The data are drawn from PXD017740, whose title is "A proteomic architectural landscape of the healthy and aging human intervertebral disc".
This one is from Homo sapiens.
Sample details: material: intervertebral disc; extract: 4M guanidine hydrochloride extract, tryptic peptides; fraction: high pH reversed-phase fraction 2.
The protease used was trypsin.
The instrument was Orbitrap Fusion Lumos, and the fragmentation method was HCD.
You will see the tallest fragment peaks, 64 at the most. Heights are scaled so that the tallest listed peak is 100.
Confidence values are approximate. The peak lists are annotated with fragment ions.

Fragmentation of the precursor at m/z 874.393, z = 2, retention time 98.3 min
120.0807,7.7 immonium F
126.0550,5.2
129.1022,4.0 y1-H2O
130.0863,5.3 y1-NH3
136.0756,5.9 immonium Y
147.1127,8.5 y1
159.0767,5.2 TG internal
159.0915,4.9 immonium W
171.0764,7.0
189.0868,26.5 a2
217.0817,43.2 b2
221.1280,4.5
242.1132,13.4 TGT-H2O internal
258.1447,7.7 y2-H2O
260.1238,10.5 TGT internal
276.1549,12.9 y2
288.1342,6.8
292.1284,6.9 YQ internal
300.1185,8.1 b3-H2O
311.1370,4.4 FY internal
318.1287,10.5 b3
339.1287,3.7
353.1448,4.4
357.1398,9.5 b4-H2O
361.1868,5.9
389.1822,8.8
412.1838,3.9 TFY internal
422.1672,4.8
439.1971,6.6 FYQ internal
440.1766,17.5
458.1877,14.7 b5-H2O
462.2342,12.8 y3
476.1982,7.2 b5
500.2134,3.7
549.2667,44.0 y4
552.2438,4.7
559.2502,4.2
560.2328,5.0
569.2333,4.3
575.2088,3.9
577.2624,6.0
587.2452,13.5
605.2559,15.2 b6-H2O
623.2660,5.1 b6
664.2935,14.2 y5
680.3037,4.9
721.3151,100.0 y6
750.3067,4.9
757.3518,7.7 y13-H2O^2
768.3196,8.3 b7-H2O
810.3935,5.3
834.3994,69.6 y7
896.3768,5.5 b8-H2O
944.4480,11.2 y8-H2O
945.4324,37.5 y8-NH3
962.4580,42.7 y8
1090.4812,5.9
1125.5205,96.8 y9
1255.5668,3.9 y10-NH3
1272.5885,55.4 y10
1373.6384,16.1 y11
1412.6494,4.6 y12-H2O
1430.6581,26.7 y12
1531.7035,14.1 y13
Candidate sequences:
1. SETGTFYQIGDSWEK: 99%
Modified residues: none; Monoisotopic mass: 1746.7737 Da; Intensity explained: 86%; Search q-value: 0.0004; Source protein: Fibronectin (FN1, P02751); Protein's organism: Homo sapiens; Observed mass: 1746.771 Da; Cleavage: one end was not made by the enzyme; Order taken from the database: S1-E2